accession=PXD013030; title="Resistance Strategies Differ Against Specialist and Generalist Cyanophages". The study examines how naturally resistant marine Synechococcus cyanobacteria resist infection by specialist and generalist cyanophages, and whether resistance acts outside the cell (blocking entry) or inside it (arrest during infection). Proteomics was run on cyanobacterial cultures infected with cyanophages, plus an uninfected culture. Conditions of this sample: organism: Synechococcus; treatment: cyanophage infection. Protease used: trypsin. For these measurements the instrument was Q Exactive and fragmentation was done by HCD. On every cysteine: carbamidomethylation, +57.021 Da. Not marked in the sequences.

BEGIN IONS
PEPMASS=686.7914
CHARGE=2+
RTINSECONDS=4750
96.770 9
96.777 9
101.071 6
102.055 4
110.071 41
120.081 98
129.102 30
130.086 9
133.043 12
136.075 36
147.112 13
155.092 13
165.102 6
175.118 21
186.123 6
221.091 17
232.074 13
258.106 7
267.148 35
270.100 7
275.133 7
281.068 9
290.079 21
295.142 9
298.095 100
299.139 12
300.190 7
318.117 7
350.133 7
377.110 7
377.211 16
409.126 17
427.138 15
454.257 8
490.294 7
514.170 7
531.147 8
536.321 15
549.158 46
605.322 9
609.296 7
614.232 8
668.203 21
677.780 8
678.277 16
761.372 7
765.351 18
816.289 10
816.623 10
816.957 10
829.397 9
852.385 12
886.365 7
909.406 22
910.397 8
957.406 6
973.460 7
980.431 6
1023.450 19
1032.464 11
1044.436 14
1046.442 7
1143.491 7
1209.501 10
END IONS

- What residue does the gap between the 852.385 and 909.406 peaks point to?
  They sit 57.021 apart, and that matches glycine (G) (residue mass 57.021).

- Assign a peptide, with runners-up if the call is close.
  YGENGSCDITTR (confidence 99%)

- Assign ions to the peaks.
  136.075 [immonium Y]; 909.406 [y8]; 175.118 [y1]; 1023.450 [y9]; 765.351 [y6]; 221.091 [b2]; 678.277 [prec-NH3^2]; 377.211 [y3]; 133.043 [immonium C(cam)]; 852.385 [y7]; 1209.501 [y11]; 605.322 [y5]; 677.780 [prec-H2O^2]; 490.294 [y4]; 350.133 [b3]; 102.055 [immonium E]

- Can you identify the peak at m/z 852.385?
  You are looking at y7 at m/z 852.385, which corresponds to the last 7 residues (SCDITTR), charge 1+.

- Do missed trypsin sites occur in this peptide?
  No site was missed.

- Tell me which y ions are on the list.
  y1, y3, y4, y5, y6, y7, y8, y9 and y11.

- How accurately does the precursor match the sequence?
  -3.1 ppm, based on a calculated m/z of 686.7935.